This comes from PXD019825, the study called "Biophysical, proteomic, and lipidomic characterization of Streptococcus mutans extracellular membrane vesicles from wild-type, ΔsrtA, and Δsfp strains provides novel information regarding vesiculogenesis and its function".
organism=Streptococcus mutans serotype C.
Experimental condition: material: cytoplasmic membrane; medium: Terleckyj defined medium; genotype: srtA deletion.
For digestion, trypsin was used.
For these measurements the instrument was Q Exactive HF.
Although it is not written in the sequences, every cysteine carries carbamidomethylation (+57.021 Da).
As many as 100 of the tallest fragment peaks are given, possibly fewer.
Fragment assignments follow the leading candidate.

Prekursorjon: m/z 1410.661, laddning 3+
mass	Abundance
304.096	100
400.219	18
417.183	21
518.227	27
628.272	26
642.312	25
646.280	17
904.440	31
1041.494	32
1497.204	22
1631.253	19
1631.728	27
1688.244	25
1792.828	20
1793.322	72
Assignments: 304.096 [b3], 1793.322 [y34++ isotope], 1041.494 [y9], 904.440 [y8], 518.227 [b5], 628.272 [b6-H2O], 642.312 [y6], 417.183 [b4], 1792.828 [y34++], 1631.253 [y31++], 400.219 [int. GLTQ], 646.280 [b6]
Suggested sequence: DMGLTQPILGPDGFNDEKYVEGAGAANTNNVHYVSGYSTK
Estimated confidence: 0.60
Could also be: none found